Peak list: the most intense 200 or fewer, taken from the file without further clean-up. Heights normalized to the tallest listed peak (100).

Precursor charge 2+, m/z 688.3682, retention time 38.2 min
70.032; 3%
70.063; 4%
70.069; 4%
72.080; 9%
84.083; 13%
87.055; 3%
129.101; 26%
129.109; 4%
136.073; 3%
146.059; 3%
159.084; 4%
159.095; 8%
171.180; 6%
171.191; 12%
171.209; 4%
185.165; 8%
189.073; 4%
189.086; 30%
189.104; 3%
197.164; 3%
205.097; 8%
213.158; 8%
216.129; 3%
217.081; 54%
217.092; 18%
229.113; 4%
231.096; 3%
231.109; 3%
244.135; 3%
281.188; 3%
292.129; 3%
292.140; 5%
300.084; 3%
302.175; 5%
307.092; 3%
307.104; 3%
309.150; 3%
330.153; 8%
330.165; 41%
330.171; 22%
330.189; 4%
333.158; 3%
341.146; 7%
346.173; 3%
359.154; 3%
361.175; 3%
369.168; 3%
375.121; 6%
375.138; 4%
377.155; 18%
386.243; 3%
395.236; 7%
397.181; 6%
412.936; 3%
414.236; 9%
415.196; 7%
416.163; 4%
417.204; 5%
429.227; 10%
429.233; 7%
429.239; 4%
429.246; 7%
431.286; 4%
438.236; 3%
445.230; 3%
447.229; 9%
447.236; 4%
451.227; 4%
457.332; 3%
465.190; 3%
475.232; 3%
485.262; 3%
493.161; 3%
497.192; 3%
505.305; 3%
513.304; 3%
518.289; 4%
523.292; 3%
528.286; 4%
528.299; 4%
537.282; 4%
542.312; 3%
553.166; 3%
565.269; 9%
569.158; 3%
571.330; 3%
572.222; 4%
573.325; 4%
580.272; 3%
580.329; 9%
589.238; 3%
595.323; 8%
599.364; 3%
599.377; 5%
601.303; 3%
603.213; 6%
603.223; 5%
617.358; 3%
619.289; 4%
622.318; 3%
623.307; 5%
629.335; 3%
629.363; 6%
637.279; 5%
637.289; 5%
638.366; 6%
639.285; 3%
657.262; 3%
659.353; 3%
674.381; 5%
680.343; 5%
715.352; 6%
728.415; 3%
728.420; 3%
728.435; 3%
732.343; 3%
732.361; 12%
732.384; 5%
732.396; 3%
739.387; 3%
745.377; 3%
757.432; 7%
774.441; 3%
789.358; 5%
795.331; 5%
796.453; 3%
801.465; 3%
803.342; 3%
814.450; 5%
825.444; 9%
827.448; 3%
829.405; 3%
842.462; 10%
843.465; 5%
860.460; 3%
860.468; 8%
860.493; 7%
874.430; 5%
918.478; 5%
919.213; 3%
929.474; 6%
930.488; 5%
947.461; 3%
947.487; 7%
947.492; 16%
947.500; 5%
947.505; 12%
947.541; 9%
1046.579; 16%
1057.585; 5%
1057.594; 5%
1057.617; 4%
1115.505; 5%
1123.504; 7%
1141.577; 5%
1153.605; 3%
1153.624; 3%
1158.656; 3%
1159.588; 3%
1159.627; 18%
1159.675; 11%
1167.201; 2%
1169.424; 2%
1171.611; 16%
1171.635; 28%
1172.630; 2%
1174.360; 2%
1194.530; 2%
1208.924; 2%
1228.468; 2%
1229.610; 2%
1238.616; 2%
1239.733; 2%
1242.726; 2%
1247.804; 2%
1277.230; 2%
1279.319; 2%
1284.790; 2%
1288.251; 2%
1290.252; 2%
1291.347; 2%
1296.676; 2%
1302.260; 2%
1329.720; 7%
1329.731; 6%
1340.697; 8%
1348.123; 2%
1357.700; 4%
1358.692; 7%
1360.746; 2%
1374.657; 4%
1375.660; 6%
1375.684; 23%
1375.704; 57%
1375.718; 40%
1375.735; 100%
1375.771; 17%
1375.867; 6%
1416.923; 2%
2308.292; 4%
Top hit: SELVSKIGDKNW
Chance of being right: 0.99
Modified residues: none
Formula: C61H98N16O20
Calculated monoisotopic mass: 1374.7143 Da
Explained intensity: 28%
Fragment matches: 72.080 (V immonium); 87.055 (N immonium); 189.086 (a2); 205.097 (y1); 217.081 (b2); 302.175 (a3); 330.165 (b3); 414.236 (int(KIGD)); 429.233 (b4); 447.236 (y3); 571.330 (y10-H2O++); 580.329 (y10++); 619.289 (y5); 715.352 (y6-NH3); 732.361 (y6); 757.432 (b7); 796.453 (b8-H2O); 814.450 (b8); 842.462 (y7-H2O); 843.465 (y7-H2O isotope); 860.468 (y7); 929.474 (y8-H2O); 947.492 (y8); 1046.579 (y9); 1057.585 (b10); 1153.624 (b11-H2O); 1159.627 (y10); 1171.635 (b11); 1172.630 (b11 isotope); 1375.718 (precursor)

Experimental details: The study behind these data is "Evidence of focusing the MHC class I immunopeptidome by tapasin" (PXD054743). Sampled organism(s): Homo sapiens. Sample conditions: strain: LCL 721.220; material: B-lymphoblast cell line; genotype: HLA-B*44:02 with tapasin; extract: MHC class I immunoaffinity purified peptides, acid eluted; fraction: 6. Protease treatment was omitted before the peptides were measured. The mass spectrometer was TripleTOF 5600.